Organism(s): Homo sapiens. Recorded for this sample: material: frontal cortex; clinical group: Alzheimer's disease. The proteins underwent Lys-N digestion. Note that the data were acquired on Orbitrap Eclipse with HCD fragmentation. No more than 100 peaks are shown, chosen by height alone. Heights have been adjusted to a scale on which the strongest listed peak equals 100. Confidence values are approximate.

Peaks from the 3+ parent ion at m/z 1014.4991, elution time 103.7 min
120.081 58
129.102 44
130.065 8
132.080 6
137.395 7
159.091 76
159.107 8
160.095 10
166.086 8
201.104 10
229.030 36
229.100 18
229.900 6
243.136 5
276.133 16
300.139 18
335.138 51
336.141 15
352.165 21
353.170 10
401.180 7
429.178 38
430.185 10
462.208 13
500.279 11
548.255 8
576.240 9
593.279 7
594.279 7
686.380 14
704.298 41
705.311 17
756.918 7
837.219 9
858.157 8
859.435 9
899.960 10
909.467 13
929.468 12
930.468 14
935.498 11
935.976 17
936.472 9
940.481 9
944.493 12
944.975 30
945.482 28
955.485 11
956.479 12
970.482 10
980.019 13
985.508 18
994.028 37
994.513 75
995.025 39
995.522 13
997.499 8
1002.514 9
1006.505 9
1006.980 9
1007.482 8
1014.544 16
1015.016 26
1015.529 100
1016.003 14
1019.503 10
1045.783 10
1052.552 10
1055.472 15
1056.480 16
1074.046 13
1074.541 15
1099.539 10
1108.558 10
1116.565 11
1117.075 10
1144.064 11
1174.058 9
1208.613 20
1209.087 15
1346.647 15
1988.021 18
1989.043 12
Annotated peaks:
* 166.086 = y1 +F
* 352.165 = y2 +W
* 1055.472 = y8
* 500.279 = b5
* 686.380 = b7 +SV
* 944.493 = b19++
* 994.028 = b20++ +V
* 899.960 = b18-H2O++
* 935.976 = b19-NH3++
* 985.508 = b20-NH3++
* 1099.539 = b22-NH3++
* 300.139 = internal PMA
* 429.178 = internal PMAE
* 120.081 = imm. F
* 159.091 = imm. W
* 160.095 = imm. W 13C
* 353.170 = y2 13C
* 430.185 = internal PMAE 13C
* 936.472 = b19-NH3++ 13C
* 1056.480 = y8 13C
First choice: KNTGVSVGQKGILSC(cam)EASAVPMAEFQWF, tentative
Neutral mass: 3040.475 Da